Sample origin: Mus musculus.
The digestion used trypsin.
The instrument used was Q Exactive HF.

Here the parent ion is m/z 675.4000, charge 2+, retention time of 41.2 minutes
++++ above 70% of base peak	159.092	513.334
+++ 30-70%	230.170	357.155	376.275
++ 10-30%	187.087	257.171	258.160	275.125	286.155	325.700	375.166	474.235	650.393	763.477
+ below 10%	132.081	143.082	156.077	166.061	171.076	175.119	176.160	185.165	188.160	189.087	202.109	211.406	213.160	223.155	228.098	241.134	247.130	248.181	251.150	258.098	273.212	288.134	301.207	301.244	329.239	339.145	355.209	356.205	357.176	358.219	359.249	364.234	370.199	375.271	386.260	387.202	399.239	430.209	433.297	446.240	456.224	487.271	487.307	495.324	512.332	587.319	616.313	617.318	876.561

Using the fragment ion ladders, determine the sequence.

With a charge of 2+, the precursor at m/z 675.4000 amounts to 1348.785 Da as a neutral molecule.

From the C-terminus, the y series, with water plus one proton (19.018) as its origin:
y1 376.275: +357.257 = K(+229.16)
y2 513.334: +137.059 = H
y3 650.393: +137.059 = H
y4 763.477: +113.084 = L/I
y5 876.561: +113.084 = L/I
From the final y ion to the whole peptide (MH+): 473.23 = residues left unassigned

b ladder as read from the N-terminus, with a proton (1.007) as the base:
b2 189.087: +188.080 = a mass that would fit G + M, or S + T
b3 375.166: +186.079 = W
b4 474.235: +99.069 = V
b5 587.319: +113.084 = L/I

Sequence with mass gaps: <gap 188.080>WVLLHHK[+229.1629]. Mass does not tell L from I, so L stands for either.

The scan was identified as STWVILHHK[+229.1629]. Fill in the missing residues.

188.080 = ST (calculated 188.080)
Peptide mass: 1348.782 Da (calculated).

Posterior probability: 0.99
Fragment ions: 376.275 y1, 513.334 y2, 650.393 y3, 763.477 y4, 876.561 y5, 189.087 b2, 375.166 b3, 474.235 b4, 587.319 b5, 359.249 y1-NH3, 495.324 y2-H2O, 171.076 b2-H2O, 357.155 b3-H2O, 456.224 b4-H2O, 446.240 a4, 185.165 internal VI-CO, 213.160 internal VI, 223.155 internal LH-CO, 247.130 internal HH-CO, 251.150 internal LH, 258.160 internal WV-CO, 275.125 internal HH, 286.155 internal WV, 288.134 internal TW, 364.234 internal ILH, 387.202 internal TWV, 399.239 internal WVI, 159.092 imm(W), 230.170 whole tag